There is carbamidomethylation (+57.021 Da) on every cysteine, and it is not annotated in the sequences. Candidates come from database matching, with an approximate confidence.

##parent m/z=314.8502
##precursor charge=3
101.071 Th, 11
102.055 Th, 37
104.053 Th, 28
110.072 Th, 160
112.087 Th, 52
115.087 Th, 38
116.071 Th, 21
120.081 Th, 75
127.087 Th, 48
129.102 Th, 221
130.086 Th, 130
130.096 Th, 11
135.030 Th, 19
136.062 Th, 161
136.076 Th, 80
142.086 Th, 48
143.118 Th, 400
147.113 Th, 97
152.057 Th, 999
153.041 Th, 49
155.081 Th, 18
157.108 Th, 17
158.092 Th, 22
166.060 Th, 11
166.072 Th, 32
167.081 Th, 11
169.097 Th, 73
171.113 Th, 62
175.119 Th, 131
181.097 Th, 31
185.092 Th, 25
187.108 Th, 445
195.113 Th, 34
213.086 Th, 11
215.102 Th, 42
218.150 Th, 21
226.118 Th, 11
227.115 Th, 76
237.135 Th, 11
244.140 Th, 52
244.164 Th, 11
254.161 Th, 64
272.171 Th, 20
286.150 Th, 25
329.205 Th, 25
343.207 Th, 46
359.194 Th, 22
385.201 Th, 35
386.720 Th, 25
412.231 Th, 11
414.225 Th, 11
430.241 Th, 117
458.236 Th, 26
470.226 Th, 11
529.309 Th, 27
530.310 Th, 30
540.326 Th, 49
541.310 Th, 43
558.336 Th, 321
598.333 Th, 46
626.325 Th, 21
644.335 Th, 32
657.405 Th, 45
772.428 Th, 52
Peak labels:
112.087 → immonium R-NH3
129.102 → y1-H2O
130.086 → y1-NH3
143.118 → a2
147.113 → y1
171.113 → b2
218.150 → y2
329.205 → y6²⁺
343.207 → internal VSR
386.720 → y7²⁺
412.231 → internal SRPA
458.236 → internal DVSR
540.326 → y5-H2O
541.310 → y5-NH3
558.336 → y5
657.405 → y6
772.428 → y7
Top candidate: AVDVSRPAK (99%)
PTMs: none
Bond coverage: 5 of 8
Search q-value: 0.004
Protein: N-acetyltransferase complex ARD1 subunit (NCU08944, V5IM13)
Termini: one end was not made by the enzyme
Order not fixed by the main ion series: A1-V2, S5-P7

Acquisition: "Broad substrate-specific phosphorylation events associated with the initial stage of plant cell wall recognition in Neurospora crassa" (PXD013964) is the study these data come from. Species sampled: Neurospora crassa. Recorded for this sample: strain: FGSC 2489; genotype: wild type; medium: Vogel's salts, pre-grown on 2% sucrose; treatment: glucomannodextrins; dose: 2 mM; time: 2 minute. Proteolysis: trypsin. Instrument for these spectra: Q Exactive.